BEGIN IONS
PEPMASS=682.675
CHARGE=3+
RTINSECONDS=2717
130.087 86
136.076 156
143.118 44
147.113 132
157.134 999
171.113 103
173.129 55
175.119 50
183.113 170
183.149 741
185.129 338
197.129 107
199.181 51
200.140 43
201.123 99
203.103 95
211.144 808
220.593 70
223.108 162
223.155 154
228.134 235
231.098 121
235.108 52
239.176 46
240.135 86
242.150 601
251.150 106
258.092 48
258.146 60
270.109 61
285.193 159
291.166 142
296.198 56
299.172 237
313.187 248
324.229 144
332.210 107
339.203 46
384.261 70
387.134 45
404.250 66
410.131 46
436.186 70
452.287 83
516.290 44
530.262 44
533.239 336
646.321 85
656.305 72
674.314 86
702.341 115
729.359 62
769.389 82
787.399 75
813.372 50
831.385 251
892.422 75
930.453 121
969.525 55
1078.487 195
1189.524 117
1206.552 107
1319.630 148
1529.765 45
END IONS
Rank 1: EKGPDFLVTEVEN[Ammonia-loss]GGSLGSK
P(correct): 0.70
Alternatives: something unlisted (0.30)
Peak assignments: y1 (147.113) | y3 (291.166) | y4 (404.250) | y8 (702.341) | y9 (831.385) | y10 (930.453) | b2 (258.146) | b6 (674.314) | b7 (787.399) | y1-NH3 (130.087) | y9-H2O (813.372) | b2-H2O (240.135) | b6-H2O (656.305) | b7-H2O (769.389) | a6 (646.321)

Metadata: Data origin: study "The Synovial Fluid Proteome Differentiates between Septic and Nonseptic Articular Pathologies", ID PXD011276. Sample origin: Equus caballus. The sample: material: synovial fluid; health: healthy; collection: post mortem, abattoir; extract: ProteoMiner low-abundance protein enrichment, on-bead tryptic digest. The proteins had been digested by trypsin. The spectra were recorded on Q Exactive.